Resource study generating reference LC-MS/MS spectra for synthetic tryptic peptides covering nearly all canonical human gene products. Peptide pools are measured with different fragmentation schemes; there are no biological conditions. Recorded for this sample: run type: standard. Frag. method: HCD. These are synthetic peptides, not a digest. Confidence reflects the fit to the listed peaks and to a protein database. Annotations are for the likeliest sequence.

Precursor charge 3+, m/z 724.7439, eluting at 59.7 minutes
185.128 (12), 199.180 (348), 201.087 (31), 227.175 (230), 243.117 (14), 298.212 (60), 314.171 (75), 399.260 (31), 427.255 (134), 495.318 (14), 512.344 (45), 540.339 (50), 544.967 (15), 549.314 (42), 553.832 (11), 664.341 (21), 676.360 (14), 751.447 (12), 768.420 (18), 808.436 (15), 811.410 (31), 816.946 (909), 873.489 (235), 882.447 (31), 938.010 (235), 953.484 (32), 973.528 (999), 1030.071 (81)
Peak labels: 549.314 is y4, 664.341 is y5, 811.410 is y6, 882.447 is y7, 953.484 is y8, 676.360 is y11++, 768.420 is y13++, 816.946 is y14++, 873.489 is y15++, 938.010 is y16++, 973.528 is y17++, 1030.071 is y18++, 227.175 is b2, 298.212 is b3, 427.255 is b4, 540.339 is b5, 553.832 is b10++, 808.436 is y14-NH3++, 199.180 is a2, 399.260 is a4, 512.344 is a5, 185.128 is internal LA, 201.087 is internal AE, 314.171 is internal LAE
First choice: LLAELPALRELAAFDNLFR
How sure: 99%
Elemental formula: C101H162N26O27
Monoisotopic mass: 2171.2103 Da
Backbone bonds with an ion: 13 of 18
Observed mass: 2171.210 Da
Stretches of unproven order: A7-L8, R9-E10, N16-R19